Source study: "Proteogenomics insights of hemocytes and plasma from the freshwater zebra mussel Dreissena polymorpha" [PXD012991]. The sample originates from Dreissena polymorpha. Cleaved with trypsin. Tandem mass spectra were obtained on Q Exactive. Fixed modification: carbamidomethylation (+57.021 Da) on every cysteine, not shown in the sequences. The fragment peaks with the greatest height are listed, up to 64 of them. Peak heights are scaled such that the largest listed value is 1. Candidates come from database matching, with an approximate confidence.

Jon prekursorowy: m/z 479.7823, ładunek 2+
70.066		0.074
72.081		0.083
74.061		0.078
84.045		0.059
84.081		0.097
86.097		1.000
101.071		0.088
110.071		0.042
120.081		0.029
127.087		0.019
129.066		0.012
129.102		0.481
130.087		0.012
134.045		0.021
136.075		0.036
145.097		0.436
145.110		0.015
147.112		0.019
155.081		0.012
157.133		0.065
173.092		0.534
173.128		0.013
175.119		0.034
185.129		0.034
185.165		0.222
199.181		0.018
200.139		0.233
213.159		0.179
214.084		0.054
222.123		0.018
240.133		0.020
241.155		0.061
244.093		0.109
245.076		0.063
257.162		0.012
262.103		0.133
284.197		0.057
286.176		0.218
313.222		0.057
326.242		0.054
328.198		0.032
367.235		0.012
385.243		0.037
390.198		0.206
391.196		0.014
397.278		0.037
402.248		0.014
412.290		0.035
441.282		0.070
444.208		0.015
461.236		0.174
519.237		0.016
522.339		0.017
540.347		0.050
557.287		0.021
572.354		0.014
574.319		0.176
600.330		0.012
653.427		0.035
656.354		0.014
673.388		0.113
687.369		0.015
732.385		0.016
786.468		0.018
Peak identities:
134.045: y1+ +D
262.103: y2+ +Q
390.198: y3+ +K
461.236: y4+ +A
574.319: y5+ +L
673.388: y6+ +V
786.468: y7+ +I
173.092: b2+ +TA
286.176: b3+ +I
385.243: b4+ +V
244.093: y2-H2O+
245.076: y2-NH3+
444.208: y4-NH3+
557.287: y5-NH3+
656.354: y6-NH3+
155.081: b2-H2O+
367.235: b4-H2O+
74.061: a1+
145.097: a2+
157.133: int. AI-CO
185.129: int. AI
185.165: int. IV-CO
200.139: int. AK
213.159: int. IV
257.162: int. KQ
284.197: int. AIV
313.222: int. LAK
326.242: int. IVL
328.198: int. AKQ
397.278: int. AIVL
412.290: int. VLAK
441.282: int. LAKQ
72.081: immonium V
84.045: immonium Q-NH3
84.081: immonium K-NH3
86.097: immonium L/I
101.071: immonium Q
Leading candidate: TAIVLAKQD, 99%
Chemical formula: C42H75N11O14; Precursor mass error: +0.6 ppm; Cleavages seen: 7 of 8; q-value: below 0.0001; Observed mass: 957.550 Da; Order not fixed by the main ion series: T1-A2